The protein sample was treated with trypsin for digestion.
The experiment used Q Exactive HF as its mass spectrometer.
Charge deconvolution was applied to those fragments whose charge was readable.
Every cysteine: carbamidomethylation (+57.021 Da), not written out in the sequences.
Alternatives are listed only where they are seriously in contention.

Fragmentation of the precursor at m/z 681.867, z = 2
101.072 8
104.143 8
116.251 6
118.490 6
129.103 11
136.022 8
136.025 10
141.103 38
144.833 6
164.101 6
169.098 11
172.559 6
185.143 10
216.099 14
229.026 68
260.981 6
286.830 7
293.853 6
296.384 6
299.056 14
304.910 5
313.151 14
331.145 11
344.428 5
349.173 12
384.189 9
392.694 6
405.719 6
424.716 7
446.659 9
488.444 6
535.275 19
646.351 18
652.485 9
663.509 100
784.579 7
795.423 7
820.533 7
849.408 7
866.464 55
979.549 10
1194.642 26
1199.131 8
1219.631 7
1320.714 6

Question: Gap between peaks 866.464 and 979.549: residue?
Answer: With a residue mass of 113.084, leucine or isoleucine (L/I) matches the gap of 113.085.

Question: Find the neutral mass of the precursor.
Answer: A neutral mass of 1361.719 Da follows from (m/z − 1.00728) × 2.

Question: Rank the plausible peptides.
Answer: APSQLALFSVSDK (confident)

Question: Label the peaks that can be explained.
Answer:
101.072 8 Imm-Q
104.143 8 none
116.251 6 none
118.490 6 none
129.103 11 y1-H2O
136.022 8 none
136.025 10 none
141.103 38 a2
144.833 6 none
164.101 6 none
169.098 11 b2
172.559 6 none
185.143 10 none
216.099 14 none
229.026 68 none
260.981 6 none
286.830 7 none
293.853 6 none
296.384 6 none
299.056 14 none
304.910 5 none
313.151 14 int. PSQ
331.145 11 none
344.428 5 none
349.173 12 y3
384.189 9 b4
392.694 6 none
405.719 6 none
424.716 7 none
446.659 9 none
488.444 6 none
535.275 19 y5
646.351 18 y12(2+)
652.485 9 none
663.509 100 none
784.579 7 none
795.423 7 y7
820.533 7 none
849.408 7 none
866.464 55 y8
979.549 10 y9
1194.642 26 y11
1199.131 8 none
1219.631 7 none
1320.714 6 none

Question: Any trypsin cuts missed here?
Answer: None were missed.

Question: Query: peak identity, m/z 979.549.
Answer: The signal at m/z 979.549 is annotated y9: the last 9 residues (LALFSVSDK), charge 1+.

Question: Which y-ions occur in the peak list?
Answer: y3, y5, y7, y8, y9, y11 and y12.